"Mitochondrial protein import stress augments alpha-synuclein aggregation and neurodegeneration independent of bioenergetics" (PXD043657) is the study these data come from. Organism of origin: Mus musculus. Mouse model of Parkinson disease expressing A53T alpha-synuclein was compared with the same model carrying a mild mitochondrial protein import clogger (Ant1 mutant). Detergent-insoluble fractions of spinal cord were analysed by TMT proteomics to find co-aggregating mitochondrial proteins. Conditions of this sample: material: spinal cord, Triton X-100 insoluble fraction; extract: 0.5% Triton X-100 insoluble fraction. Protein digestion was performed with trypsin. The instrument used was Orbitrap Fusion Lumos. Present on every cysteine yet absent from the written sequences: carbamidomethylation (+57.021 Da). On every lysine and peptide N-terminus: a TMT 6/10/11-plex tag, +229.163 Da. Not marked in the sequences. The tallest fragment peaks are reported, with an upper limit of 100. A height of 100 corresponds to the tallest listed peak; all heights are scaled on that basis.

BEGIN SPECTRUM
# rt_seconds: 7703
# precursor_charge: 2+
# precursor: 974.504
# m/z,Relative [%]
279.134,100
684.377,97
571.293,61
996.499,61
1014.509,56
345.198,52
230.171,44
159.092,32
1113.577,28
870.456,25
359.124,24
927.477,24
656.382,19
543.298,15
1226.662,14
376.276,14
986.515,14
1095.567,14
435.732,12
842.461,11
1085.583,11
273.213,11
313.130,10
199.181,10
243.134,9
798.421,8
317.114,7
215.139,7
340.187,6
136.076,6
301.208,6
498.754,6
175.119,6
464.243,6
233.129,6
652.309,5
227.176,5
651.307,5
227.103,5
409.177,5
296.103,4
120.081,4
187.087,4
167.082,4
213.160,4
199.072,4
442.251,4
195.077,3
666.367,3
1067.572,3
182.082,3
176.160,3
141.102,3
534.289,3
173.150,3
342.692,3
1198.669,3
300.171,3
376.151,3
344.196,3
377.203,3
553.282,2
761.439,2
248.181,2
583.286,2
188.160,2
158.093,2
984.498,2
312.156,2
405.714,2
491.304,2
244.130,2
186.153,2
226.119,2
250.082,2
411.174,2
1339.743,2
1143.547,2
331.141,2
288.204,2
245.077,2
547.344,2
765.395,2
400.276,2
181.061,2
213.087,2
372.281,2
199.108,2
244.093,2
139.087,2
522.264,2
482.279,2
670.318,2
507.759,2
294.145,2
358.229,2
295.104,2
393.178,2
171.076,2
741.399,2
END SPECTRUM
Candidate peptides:
* DPELWGSVLLESNPY | very strong, 99%
Bond coverage: 13 of 14; Measured neutral mass: 1946.993 Da; Cleavage: one end was not made by the enzyme
Marked peaks: 136.08 Imm-Y; 159.09 Imm-W; 182.08 y1+; 199.11 int(PE-CO); 199.18 int(LL-CO); 213.16 int(VL); 215.14 int(EL-CO); 226.12 int(GSV-H2O); 227.10 int(PE); 227.18 int(LL); 230.17 whole tag; 243.13 int(EL); 244.13 int(GSV); 279.13 y2+; 300.17 int(LW); 313.13 int(WGS-H2O); 331.14 int(WGS); 340.19 int(PEL); 345.20 b1+; 376.15 y3-NH3+; 393.18 y3+; 442.25 b2+; 543.30 a3+; 553.28 b3-H2O+; 571.29 b3+; 583.29 int(PELWG); 656.38 a4+; 666.37 b4-H2O+; 670.32 int(PELWGS); 684.38 b4+; 842.46 a5+; 870.46 b5+; 927.48 b6+; 986.52 a7+; 996.50 b7-H2O+; 1014.51 b7+; 1085.58 a8+; 1095.57 b8-H2O+; 1113.58 b8+; 1198.67 a9+; 1226.66 b9+; 1339.74 b10+